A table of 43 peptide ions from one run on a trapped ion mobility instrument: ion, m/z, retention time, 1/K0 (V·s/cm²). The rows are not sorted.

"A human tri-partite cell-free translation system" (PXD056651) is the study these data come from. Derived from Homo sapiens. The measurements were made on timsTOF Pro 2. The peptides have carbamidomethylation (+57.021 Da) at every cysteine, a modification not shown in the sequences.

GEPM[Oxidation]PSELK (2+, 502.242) RT 22.7 min; 1/K0 = 0.803
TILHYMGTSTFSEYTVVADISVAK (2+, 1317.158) RT 95.0 min; 1/K0 = 1.338
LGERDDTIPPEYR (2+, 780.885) RT 39.7 min; 1/K0 = 1.005
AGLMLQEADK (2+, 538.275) RT 43.2 min; 1/K0 = 0.861
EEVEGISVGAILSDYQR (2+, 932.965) RT 92.3 min; 1/K0 = 1.142
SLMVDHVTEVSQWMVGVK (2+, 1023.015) RT 88.8 min; 1/K0 = 1.178
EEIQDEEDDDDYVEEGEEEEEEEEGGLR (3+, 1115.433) RT 64.6 min; 1/K0 = 1.029
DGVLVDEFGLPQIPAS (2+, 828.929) RT 105.3 min; 1/K0 = 1.068
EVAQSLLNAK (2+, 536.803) RT 44.1 min; 1/K0 = 0.862
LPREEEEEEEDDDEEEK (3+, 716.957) RT 18.5 min; 1/K0 = 0.883
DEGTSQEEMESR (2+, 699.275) RT 15.3 min; 1/K0 = 0.923
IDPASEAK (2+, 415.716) RT 15.4 min; 1/K0 = 0.750
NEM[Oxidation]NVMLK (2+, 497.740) RT 26.6 min; 1/K0 = 0.846
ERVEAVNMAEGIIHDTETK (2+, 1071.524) RT 67.7 min; 1/K0 = 1.195
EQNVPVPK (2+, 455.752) RT 25.9 min; 1/K0 = 0.782
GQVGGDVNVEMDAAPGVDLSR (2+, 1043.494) RT 71.1 min; 1/K0 = 1.172
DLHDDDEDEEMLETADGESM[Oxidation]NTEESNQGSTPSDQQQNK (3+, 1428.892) RT 53.3 min; 1/K0 = 1.132
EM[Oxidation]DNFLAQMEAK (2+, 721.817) RT 67.2 min; 1/K0 = 0.983
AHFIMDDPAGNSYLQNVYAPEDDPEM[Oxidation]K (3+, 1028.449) RT 78.9 min; 1/K0 = 1.029
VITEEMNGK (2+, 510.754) RT 22.3 min; 1/K0 = 0.804
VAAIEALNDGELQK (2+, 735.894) RT 60.8 min; 1/K0 = 1.015
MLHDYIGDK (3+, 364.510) RT 30.0 min; 1/K0 = 0.702
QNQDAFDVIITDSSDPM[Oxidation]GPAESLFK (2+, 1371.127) RT 103.9 min; 1/K0 = 1.358
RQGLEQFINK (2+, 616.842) RT 41.0 min; 1/K0 = 0.902
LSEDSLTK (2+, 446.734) RT 28.7 min; 1/K0 = 0.773
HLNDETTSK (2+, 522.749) RT 8.8 min; 1/K0 = 0.830
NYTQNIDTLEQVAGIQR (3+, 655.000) RT 80.9 min; 1/K0 = 0.905
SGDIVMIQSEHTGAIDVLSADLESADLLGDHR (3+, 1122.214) RT 103.6 min; 1/K0 = 1.261
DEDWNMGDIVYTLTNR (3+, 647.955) RT 104.6 min; 1/K0 = 0.888
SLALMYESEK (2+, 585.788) RT 54.5 min; 1/K0 = 0.904
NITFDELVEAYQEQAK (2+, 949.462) RT 96.1 min; 1/K0 = 1.117
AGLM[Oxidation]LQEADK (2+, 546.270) RT 34.7 min; 1/K0 = 0.849
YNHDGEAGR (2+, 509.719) RT 8.5 min; 1/K0 = 0.807
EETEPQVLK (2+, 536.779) RT 30.7 min; 1/K0 = 0.842
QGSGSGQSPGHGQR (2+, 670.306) RT 3.6 min; 1/K0 = 0.913
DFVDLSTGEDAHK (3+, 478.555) RT 48.3 min; 1/K0 = 0.767
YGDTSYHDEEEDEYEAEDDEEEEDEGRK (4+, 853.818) RT 33.5 min; 1/K0 = 0.970
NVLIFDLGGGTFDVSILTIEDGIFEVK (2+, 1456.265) RT 106.2 min; 1/K0 = 1.422
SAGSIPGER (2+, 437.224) RT 17.0 min; 1/K0 = 0.752
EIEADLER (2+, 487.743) RT 32.9 min; 1/K0 = 0.845
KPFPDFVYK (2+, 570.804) RT 57.3 min; 1/K0 = 0.894
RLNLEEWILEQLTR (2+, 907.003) RT 104.5 min; 1/K0 = 1.124
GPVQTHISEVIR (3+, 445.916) RT 43.5 min; 1/K0 = 0.709